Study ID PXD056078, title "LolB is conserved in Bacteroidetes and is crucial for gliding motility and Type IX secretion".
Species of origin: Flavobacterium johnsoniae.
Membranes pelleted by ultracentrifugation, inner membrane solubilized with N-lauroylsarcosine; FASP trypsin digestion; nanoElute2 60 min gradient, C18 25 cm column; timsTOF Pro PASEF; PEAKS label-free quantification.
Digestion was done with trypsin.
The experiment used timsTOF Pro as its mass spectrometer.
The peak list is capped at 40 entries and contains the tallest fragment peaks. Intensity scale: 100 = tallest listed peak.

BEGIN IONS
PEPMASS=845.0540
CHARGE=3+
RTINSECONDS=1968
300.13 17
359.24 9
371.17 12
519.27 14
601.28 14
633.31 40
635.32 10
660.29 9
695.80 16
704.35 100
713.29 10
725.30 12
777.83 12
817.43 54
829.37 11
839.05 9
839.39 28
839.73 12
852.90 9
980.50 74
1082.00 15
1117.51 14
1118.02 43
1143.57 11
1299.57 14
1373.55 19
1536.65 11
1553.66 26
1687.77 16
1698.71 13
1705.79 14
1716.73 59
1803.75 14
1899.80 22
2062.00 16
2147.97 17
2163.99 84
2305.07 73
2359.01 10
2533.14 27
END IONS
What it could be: {"NNAATEEVKSDC(cam)AYYIANC(cam)AIR": "99%"}
Modifications: carbamidomethylation on C12 and carbamidomethylation on C19; Chemical formula: C105H165N31O38S2; Calculated monoisotopic mass: 2532.1373 Da; Matched intensity: 68%; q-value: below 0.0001; Protein match: Tetratricopeptide TPR_2 repeat protein (Fjoh_2246, A5FHQ3); Organism: Flavobacterium johnsoniae; Order taken from the database: T5-V8, K9-C12, A20-I21
Peak identities: y3 +AIR 359.24, y4 +C(cam) 519.27, y5 +N 633.31, y6 +A 704.35, y7 +I 817.43, y8 +Y 980.50, y9 +Y 1143.57, y14^2+ 852.90, y18^2+ 1082.00, y19^2+ +A 1117.51, y20 +A 2305.07, b3 +NNA 300.13, b4 +A 371.17, b8 829.37, b12^2+ 660.29, b13^2+ +A 695.80, b14 +Y 1553.66, b15 +Y 1716.73, b21 2359.01, y14-NH3 1687.77, b13-NH3 1373.55, b14-NH3 1536.65, b15-H2O 1698.71, precursor-H2O^3+ 839.05, precursor-NH3^3+ 839.39